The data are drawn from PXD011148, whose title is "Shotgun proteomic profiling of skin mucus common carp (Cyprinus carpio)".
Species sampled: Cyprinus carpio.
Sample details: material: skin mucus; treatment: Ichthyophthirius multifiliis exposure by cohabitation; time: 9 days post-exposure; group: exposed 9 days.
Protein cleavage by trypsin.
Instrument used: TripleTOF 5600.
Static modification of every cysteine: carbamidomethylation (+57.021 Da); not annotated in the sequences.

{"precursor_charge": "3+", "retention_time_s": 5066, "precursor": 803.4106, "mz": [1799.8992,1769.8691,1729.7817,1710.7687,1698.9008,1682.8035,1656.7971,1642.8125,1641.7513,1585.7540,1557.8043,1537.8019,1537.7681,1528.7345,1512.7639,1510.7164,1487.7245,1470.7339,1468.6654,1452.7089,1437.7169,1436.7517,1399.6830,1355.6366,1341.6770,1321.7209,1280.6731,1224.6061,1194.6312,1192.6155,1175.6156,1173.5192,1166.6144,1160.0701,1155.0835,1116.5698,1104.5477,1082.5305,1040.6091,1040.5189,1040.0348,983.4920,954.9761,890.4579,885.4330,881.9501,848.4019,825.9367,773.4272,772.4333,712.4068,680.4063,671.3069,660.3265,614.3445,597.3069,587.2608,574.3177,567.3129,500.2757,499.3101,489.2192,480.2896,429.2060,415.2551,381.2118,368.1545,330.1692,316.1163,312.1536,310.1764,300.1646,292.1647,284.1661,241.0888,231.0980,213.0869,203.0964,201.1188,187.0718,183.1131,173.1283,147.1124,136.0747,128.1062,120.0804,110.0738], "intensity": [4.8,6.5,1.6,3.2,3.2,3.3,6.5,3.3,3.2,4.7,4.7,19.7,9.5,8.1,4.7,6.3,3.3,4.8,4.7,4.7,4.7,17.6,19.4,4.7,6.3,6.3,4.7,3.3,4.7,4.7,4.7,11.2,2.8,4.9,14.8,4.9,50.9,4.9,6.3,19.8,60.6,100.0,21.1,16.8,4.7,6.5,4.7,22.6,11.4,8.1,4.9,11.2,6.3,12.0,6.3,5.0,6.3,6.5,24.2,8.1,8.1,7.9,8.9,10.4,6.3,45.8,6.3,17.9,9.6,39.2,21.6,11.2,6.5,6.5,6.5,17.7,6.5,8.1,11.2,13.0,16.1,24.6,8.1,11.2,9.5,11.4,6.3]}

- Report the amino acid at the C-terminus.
  Lysine, symbol K.

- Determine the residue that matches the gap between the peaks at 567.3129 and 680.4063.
  The gap is 113.0934, which matches leucine or isoleucine (L/I), residue mass 113.0841.

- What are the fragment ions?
  y1 +K = 147.1124 | y2 +Y = 310.1764 | y3 +A = 381.2118 | y4 +V = 480.2896 | y5 +S = 567.3129 | y5 2+ = 284.1661 | y6 +L = 680.4063 | y11 = 1321.7209 | y12 +D = 1436.7517 | y13 +T = 1537.8019 | y14 2+ +L = 825.9367 | y15 2+ +E = 890.4579 | y16 2+ +E = 954.9761 | y17 2+ +G = 983.4920 | y18 2+ +L = 1040.0348 | y19 2+ +E = 1104.5477 | y20 2+ +T = 1155.0835 | b3 +VTE = 330.1692 | b5 +LG = 500.2757 | y2-H2O = 292.1647 | y15-NH3 2+ = 881.9501 | b2-H2O = 183.1131 | b3-H2O = 312.1536 | a2 = 173.1283 | internal GE = 187.0718 | internal TE-H2O = 213.0869 | internal TE = 231.0980 | internal GEE = 316.1163 | immonium Y = 136.0747

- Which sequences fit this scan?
  VTELGEELTDEERNLLSVAYK
How sure: secure, 99%

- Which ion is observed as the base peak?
  m/z 983.4920 is y17 2+: the last 17 residues (GEELTDEERNLLSVAYK), charge 2+.

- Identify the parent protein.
  Tyrosine 3-monooxygenase/tryptophan 5-monooxygenase activation protein, zeta polypeptide (A0A8C1PZZ6), residues 29 to 49 (other genes whose proteins hold it: 2).